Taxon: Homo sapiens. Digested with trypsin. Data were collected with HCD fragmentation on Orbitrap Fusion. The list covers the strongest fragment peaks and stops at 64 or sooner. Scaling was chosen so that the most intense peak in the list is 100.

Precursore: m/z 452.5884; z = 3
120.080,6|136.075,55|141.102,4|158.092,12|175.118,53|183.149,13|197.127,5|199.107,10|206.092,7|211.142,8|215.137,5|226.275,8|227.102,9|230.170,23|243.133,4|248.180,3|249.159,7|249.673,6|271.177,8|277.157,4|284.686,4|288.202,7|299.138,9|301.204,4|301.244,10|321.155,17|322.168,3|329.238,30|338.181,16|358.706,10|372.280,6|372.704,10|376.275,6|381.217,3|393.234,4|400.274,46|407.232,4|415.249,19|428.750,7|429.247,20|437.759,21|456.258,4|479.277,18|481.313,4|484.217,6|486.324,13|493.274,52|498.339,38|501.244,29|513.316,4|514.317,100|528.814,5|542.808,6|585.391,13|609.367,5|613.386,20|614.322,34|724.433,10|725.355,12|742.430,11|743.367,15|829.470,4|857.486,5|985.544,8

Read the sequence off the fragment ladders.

Converting the precursor at m/z 452.5884 (3+) to neutral mass gives 1354.743 Da.

y ladder from the C-terminus, baseline water + proton = 19.018:
y1 175.118: +156.100 = R
y2 338.181: +163.063 = Y
y3 501.244: +163.063 = Y
y4 614.322: +113.078 = L/I
y5 743.367: +129.045 = E
Between the last y ion and the whole peptide (MH+): 612.38 = a gap (residues unknown)

From the N-terminus, the b series, with one proton (1.007) as its origin:
b1 329.238: +328.231 = V with the terminal +229.16
b2 400.274: +71.036 = A
b3 514.317: +114.043 = N
b4 613.386: +99.069 = V
b5 742.430: +129.044 = E

The match is (tmt)-VANVELYYR (calculated mass 1354.745 Da). Note that the steps do not separate L from I.

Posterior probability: 0.99
Peak annotations: 175.118 -> y1 | 338.181 -> y2 | 501.244 -> y3 | 614.322 -> y4 | 743.367 -> y5 | 329.238 -> b1 | 400.274 -> b2 | 514.317 -> b3 | 613.386 -> b4 | 742.430 -> b5 | 158.092 -> y1-17 | 321.155 -> y2-17 | 484.217 -> y3-17 | 725.355 -> y5-18 | 301.244 -> a1 | 372.280 -> a2 | 486.324 -> a3 | 585.391 -> a4 | 215.137 -> EL-28 internal | 243.133 -> EL internal | 136.075 -> imm. Y | 230.170 -> tag ion